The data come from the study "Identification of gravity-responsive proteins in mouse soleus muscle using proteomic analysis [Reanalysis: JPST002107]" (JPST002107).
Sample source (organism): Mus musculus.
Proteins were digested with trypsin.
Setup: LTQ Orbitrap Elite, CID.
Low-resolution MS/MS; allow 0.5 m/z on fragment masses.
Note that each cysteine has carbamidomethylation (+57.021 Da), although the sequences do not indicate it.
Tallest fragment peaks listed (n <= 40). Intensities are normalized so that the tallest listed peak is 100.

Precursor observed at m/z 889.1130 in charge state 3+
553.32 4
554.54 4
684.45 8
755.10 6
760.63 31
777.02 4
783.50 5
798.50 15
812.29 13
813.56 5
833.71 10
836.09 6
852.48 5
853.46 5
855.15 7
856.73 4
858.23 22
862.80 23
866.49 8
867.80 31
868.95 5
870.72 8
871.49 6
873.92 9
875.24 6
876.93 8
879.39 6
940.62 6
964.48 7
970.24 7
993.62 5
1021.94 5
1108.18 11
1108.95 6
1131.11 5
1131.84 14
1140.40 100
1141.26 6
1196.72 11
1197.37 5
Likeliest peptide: CIIPNETKSPGVM[Oxidation]DNPLVMHQLR
ID confidence: high
Next best: CIIPNETKSP[Oxidation]GVMDNPLVMHQLR [very low]
The doubt is over which residue is modified.
Chemical formula: C113H189N33O35S3
Precursor mass error: -0.5 ppm
Matched intensity: 44%
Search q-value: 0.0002
From protein: Myosin-7 (Myh7, Q91Z83)
Species: Mus musculus
Measured neutral mass: 2664.317 Da
Ion assignments (top candidate): 553.32 (y4), 684.45 (y5), 760.63 (y20+++), 783.50 (y6), 798.50 (y21+++), 812.29 (y14++), 970.24 (y17++), 993.62 (y8), 1140.40 (y20++ or b10), 1196.72 (y21++)